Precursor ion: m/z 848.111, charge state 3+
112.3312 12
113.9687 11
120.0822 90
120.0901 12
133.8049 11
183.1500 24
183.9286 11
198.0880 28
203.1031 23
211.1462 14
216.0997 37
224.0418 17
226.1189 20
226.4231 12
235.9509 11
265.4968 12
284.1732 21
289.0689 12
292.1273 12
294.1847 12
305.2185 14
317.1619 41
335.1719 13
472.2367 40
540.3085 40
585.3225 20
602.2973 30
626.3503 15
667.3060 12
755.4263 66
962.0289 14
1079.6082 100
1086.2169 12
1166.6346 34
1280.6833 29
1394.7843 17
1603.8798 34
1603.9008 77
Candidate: GGTFGSLMSTPILNSPQVGILGMHK
Posterior probability: 0.90
Alternatives: none
Formula: C112H184N30O33S2; Matched intensity: 66%; Cleavages seen: 9 of 24; Measured neutral mass: 2541.311 Da; Specificity: one end was not made by the enzyme
Marked peaks: imm. F = 120.0822, PI-CO internal = 183.1500, b3-H2O = 198.0880, PI internal = 211.1462, b3 = 216.0997, PQ internal = 226.1189, y2 = 284.1732, y4 = 472.2367, y10++ = 540.3085, y5 = 585.3225, b7-H2O = 602.2973, y7 = 755.4263, y10 = 1079.6082, y11 = 1166.6346, y12 = 1280.6833, y15 = 1603.9008

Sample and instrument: The sample under study is from Bacillus subtilis subsp. subtilis str. 168. Recorded for this sample: strain: 168. Digest: trypsin. Data acquired on Q Exactive.